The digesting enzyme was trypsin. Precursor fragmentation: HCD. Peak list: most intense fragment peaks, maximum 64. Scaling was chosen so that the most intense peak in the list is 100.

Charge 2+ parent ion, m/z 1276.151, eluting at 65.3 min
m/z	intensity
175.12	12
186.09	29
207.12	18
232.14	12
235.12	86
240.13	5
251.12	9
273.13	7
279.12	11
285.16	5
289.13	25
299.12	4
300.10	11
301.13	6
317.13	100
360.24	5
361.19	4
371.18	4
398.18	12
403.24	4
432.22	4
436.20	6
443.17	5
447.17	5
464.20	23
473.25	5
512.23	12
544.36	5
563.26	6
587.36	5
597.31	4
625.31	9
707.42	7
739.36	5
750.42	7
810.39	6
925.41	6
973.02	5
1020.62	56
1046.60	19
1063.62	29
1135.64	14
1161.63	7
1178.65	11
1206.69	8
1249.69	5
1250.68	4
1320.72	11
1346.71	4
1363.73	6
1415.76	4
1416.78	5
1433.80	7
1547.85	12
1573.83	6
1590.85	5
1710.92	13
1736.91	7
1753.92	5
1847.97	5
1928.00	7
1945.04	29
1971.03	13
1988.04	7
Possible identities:
  NAMFVPH[+15.9949]YNLNANSVLYALK[+43.0058]GR	very low, 25%
  NAMFVP[+15.9949]HYNLNANSVLYALK[+43.0058]GR	very low, 15%
  something unlisted	low, 60%
The site of the modification is ambiguous.
Ion assignments under the best match:
175.12 y1+
186.09 b2+
232.14 y2+
289.13 a3+
299.12 b3-H2O+
300.10 b3-NH3+
317.13 b3+
403.24 y3+
436.20 a4+
447.17 b4-NH3+
464.20 b4+
563.26 b5+
587.36 y5+
750.42 y6+
1971.03 y17-H2O+